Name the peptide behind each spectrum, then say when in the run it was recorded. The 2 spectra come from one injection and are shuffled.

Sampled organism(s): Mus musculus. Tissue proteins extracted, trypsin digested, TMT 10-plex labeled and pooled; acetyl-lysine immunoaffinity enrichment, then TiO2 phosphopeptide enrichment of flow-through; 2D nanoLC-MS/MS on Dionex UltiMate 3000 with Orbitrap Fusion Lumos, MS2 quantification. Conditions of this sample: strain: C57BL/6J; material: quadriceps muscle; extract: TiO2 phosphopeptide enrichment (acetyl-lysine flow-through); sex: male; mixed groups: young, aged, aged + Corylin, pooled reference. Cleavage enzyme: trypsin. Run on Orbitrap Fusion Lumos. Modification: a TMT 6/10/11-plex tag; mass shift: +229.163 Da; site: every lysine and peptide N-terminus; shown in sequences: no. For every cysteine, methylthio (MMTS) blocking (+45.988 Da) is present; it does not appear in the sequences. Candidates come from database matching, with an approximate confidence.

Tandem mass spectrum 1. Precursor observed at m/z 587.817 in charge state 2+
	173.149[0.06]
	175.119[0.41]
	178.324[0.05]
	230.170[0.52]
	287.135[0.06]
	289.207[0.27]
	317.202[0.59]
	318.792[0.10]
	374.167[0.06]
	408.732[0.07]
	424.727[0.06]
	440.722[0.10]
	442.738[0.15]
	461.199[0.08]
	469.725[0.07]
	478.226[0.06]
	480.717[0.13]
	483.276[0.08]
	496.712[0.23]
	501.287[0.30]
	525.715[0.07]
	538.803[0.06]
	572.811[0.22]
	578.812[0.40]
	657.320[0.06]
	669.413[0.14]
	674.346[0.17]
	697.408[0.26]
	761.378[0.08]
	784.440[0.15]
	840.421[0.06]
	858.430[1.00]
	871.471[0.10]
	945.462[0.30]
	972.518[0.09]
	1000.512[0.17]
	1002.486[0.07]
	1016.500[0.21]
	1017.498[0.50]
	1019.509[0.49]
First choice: SPSPVSSER
Match confidence: 99%
Fragment matches:
	173.149[0.06] <n/a>
	175.119[0.41] <y1>
	178.324[0.05] <n/a>
	230.170[0.52] <tag ion>
	287.135[0.06] <y2-NH3>
	289.207[0.27] <a1>
	317.202[0.59] <b1>
	318.792[0.10] <n/a>
	374.167[0.06] <y3-NH3>
	408.732[0.07] <n/a>
	424.727[0.06] <n/a>
	440.722[0.10] <n/a>
	442.738[0.15] <n/a>
	461.199[0.08] <y4-NH3>
	469.725[0.07] <n/a>
	478.226[0.06] <y4>
	480.717[0.13] <n/a>
	483.276[0.08] <b3-H2O>
	496.712[0.23] <n/a>
	501.287[0.30] <b3>
	525.715[0.07] <n/a>
	538.803[0.06] <n/a>
	572.811[0.22] <n/a>
	578.812[0.40] <prec-H2O^2>
	657.320[0.06] <y6-NH3>
	669.413[0.14] <a5>
	674.346[0.17] <y6>
	697.408[0.26] <b5>
	761.378[0.08] <y7>
	784.440[0.15] <b6>
	840.421[0.06] <y8-H2O>
	858.430[1.00] <y8>
	871.471[0.10] <b7>
	945.462[0.30] <n/a>
	972.518[0.09] <a8>
	1000.512[0.17] <b8>
	1002.486[0.07] <n/a>
	1016.500[0.21] <n/a>
	1017.498[0.50] <n/a>
	1019.509[0.49] <n/a>
Elution time: 16.6 minutes

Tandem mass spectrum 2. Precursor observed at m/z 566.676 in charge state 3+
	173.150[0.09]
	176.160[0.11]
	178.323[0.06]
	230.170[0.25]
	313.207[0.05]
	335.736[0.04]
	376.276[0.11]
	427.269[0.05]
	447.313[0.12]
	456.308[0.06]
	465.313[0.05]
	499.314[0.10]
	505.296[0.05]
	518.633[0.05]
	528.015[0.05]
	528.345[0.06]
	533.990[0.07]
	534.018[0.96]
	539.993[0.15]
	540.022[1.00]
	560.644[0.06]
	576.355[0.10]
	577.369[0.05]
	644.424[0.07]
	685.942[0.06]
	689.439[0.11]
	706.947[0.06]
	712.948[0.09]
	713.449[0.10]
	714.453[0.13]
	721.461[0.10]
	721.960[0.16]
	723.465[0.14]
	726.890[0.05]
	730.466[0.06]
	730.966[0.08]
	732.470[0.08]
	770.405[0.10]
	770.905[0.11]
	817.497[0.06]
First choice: T[+79.9663]KIQLEAK
Match confidence: 99%
Fragment matches:
	173.150[0.09] <n/a>
	176.160[0.11] <n/a>
	178.323[0.06] <n/a>
	230.170[0.25] <tag ion>
	313.207[0.05] <n/a>
	335.736[0.04] <b2-H3PO4^2>
	376.276[0.11] <y1>
	427.269[0.05] <n/a>
	447.313[0.12] <y2>
	456.308[0.06] <b4-H3PO4^2>
	465.313[0.05] <n/a>
	499.314[0.10] <n/a>
	505.296[0.05] <b4^2>
	518.633[0.05] <n/a>
	528.015[0.05] <n/a>
	528.345[0.06] <n/a>
	533.990[0.07] <n/a>
	534.018[0.96] <prec-H3PO4^3>
	539.993[0.15] <n/a>
	540.022[1.00] <n/a>
	560.644[0.06] <n/a>
	576.355[0.10] <y3>
	577.369[0.05] <b6-H3PO4^2>
	644.424[0.07] <y7^2>
	685.942[0.06] <n/a>
	689.439[0.11] <y4>
	706.947[0.06] <n/a>
	712.948[0.09] <n/a>
	713.449[0.10] <n/a>
	714.453[0.13] <n/a>
	721.461[0.10] <n/a>
	721.960[0.16] <n/a>
	723.465[0.14] <n/a>
	726.890[0.05] <n/a>
	730.466[0.06] <n/a>
	730.966[0.08] <n/a>
	732.470[0.08] <n/a>
	770.405[0.10] <n/a>
	770.905[0.11] <n/a>
	817.497[0.06] <y5>
Elution time: 43.5 minutes